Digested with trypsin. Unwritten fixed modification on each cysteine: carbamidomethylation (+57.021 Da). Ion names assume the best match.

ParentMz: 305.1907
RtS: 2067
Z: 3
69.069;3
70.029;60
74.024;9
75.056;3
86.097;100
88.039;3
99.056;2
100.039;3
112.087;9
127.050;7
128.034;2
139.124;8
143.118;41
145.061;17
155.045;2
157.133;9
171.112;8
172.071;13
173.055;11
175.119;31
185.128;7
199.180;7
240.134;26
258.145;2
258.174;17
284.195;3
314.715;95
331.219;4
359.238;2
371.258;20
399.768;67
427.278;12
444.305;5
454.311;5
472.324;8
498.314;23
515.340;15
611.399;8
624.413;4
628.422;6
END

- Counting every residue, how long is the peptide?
  Residue count: 8.

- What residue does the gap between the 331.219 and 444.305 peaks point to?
  The residue matching the gap of 113.086 is leucine or isoleucine (L/I), residue mass 113.084.

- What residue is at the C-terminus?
  Arginine, written R.

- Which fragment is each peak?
  y1 +R 175.119, y2 +R 331.219, y3 +L 444.305, y4 +A 515.340, y4++ 258.174, y5 +L 628.422, y5++ 314.715, b2 +IG 171.112, y3-NH3 427.278, y4-NH3 498.314, y5-NH3 611.399, a2 143.118, a3 258.145, int(GD-CO) 145.061, int(LA-CO) 157.133, int(GD) 173.055, int(LA) 185.128, int(LALR) 454.311, immonium L/I 86.097, immonium D 88.039, immonium R-NH3 112.087

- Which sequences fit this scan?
  IGDLALRR
Probability: 99%
Lower-ranked matches: nothing close